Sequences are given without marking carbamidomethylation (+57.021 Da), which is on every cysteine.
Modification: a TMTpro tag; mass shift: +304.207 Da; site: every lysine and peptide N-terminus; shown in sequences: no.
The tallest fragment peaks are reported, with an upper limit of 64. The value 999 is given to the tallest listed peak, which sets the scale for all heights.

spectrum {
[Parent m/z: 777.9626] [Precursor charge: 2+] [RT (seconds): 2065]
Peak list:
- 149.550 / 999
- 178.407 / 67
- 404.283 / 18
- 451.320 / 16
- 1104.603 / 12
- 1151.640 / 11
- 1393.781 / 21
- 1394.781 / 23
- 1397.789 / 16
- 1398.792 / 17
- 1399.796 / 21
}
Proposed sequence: VQGECLLK [possible]
Assigned peaks: 451.320 = y1; 1151.640 = y7; 404.283 = b1; 1104.603 = b7

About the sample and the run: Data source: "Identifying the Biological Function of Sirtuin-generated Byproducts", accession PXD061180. The sample comes from Homo sapiens. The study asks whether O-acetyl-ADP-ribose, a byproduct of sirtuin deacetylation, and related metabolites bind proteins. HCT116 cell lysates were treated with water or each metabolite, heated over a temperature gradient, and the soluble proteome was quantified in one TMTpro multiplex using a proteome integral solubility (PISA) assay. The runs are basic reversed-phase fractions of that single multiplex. Proteins were digested with trypsin. Tandem mass spectra were obtained on Orbitrap Fusion Lumos by means of HCD fragmentation.